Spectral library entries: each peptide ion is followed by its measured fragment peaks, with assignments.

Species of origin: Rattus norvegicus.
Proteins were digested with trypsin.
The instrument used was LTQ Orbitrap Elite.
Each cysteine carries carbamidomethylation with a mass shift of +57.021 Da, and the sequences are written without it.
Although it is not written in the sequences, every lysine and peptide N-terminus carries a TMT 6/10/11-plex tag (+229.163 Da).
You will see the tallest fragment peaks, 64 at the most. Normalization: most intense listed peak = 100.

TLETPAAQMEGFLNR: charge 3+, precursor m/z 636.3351
101.07 9 Imm-Q
102.05 10
102.15 11
104.05 10 Imm-M
109.02 9
111.53 9
120.08 22 Imm-F
123.46 10
160.20 9
169.10 22 internal PA
175.12 41 y1
200.10 23 internal AQ
229.82 13
230.17 71 intact tag
248.18 14
272.14 17 y2-NH3
317.36 10
328.70 10
330.96 10
331.22 20 b1
363.22 10
376.28 94
377.57 13
386.23 14
402.25 13 y3
421.75 13
429.09 15
444.30 10 b2
473.33 32
489.36 16
573.34 73 b3
588.36 13
589.31 12 y5-NH3
606.33 72 y5
617.36 30
630.08 14
630.37 16
630.75 14
646.40 14 a4
656.39 27 b4-H2O
674.39 100 b4
735.38 50 y6
797.54 12
814.50 16
842.49 41 b6
866.43 48 y7
885.54 14
911.10 16
913.53 27 b7
975.45 16
977.47 18 y8-NH3
994.49 16 y8
999.36 12
1561.74 13
Match confidence: confident

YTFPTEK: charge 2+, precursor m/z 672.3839
102.05 5 Imm-E
110.07 24
120.08 4 Imm-F
136.08 4 Imm-Y
158.09 4
159.09 5
173.15 5
175.12 12
176.16 8
183.15 6
188.16 9
198.08 12
211.14 5
229.17 5
230.17 100 intact tag
235.12 4
248.18 8
305.18 7
315.26 4
330.27 4
343.25 4
347.67 4
358.23 4
365.24 12 a1
376.28 32 y1
393.23 19 b1
429.09 5
458.28 4
460.22 10
466.29 3 a2
480.32 4
494.28 18 b2
505.32 8 y2
531.25 4
539.34 4
557.28 4
560.36 7
561.36 8
597.33 4
606.37 6 y3
609.36 9
613.35 9 a3
621.37 22
639.34 8
639.85 5
640.38 4
641.35 18 b3
702.42 4
703.42 36 y4
722.45 4
730.45 3
827.50 11
836.50 5
850.49 10 y5
951.54 15 y6
968.50 3
999.50 4
1083.63 5
1114.62 5
1183.65 5
1184.62 9
1185.63 17
1186.63 28
1188.67 14
Match confidence: confident

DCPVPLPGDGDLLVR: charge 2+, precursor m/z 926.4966
175.12 46 y1
198.12 11
226.12 12
230.17 52 intact tag
247.20 9
257.16 16 y2-NH3
273.21 17
345.20 71 b1
429.09 23
442.16 30 internal PGDGD
467.28 12
473.33 36
477.23 53 a2
500.36 100 y4
505.23 87 b2
602.28 56 b3
672.40 94 y6
673.36 85
701.35 88 b4
844.46 14 y8
883.51 23
911.49 43 b6
912.50 18
941.50 59 y9
942.52 14
1151.64 87 y11
1152.54 10
1152.67 57
1180.62 14
1347.80 41
1348.77 39
1349.80 16
1353.67 13
1384.81 11
1507.81 30 y14
1508.84 16
1693.91 14
1694.91 23
1696.92 26
Match confidence: confident

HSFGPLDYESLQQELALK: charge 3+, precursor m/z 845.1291
102.05 15 Imm-E
102.09 16
102.10 16
102.16 15
104.96 14
136.08 30 Imm-Y
230.17 81 intact tag
326.17 16 internal PLD
369.14 21
376.28 83 y1
429.09 49
434.75 21 b6^2+
454.26 25 b2
489.36 96 y2
492.26 78 b7^2+
560.40 100 y3
638.32 29 b9^2+
658.36 41 b4
672.83 33 b10-H2O^2+
673.48 65 y4
703.68 22
930.60 36 y6
983.52 55 b7
1071.14 20
Match confidence: confident

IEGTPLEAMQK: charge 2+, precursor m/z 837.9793
102.16 3
136.08 9
173.15 4
175.12 5
176.16 8
183.15 5
186.15 3
188.16 8
230.17 100 intact tag
246.16 3
248.18 6
256.13 5 internal GTP
315.26 23 a1
340.19 4 internal PLE
343.25 26 b1
376.28 31 y1
429.09 5
444.30 15 a2
472.30 26 b2
475.35 6
504.33 16 y2
529.32 16 b3
567.34 3
574.41 4
586.34 9
598.38 3
602.37 20 a4
612.36 3 b4-H2O
630.37 36 b4
635.37 14 y3
706.41 19 y4
709.41 3 b5-H2O
717.93 3
719.32 3
754.46 6
815.97 8
820.40 3
828.97 9 precursor-H2O^2+
829.47 10 precursor-NH3^2+
835.45 10 y5
840.50 5 b6
841.68 3
886.52 5
888.46 3
890.47 3
917.53 3
948.54 4 y6
969.55 16 b7
1036.49 3
1040.58 11 b8
1045.59 39 y7
1067.05 3
1171.63 6 b9
1203.66 13 y9
1299.68 5 b10
1314.69 3 y10-H2O
1332.70 11 y10
1445.79 6
1499.81 5
1501.83 5
1502.81 5
1516.83 14
1517.83 24
1519.83 21
Match confidence: confident

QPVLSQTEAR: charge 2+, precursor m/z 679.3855
110.07 1
112.09 1 Imm-R-NH3
158.09 2 y1-NH3
169.13 1
173.15 2
175.12 8 y1
176.16 3
186.15 1
188.16 2
190.05 1
197.13 2
229.13 2 y2-NH3
230.17 21 intact tag
246.16 7 y2
247.20 2
273.21 1
302.60 1
310.21 1 internal PVL
319.17 3
330.23 13 a1
330.27 1
344.21 1
358.23 18 b1
376.28 4
403.25 2
429.09 4
431.25 1
444.26 3
444.31 100
445.63 13
445.81 1
486.29 2
526.36 1 a3
529.86 1
554.35 4 b3
585.32 2
614.41 11
630.83 1
656.40 1
657.38 2
657.70 2
658.03 3
667.44 2 b4
669.90 1
670.88 1 precursor-NH3^2+
672.42 4
684.40 2
691.34 2 y6
754.47 1 b5
804.42 3 y7
882.54 1
908.99 2
925.57 1
982.55 1
1000.46 1
1000.54 19 y9
1112.63 2 b8
1128.63 2
1147.63 1
1197.67 2
1199.67 4
1200.67 6
1202.67 6
1203.65 4
Match confidence: confident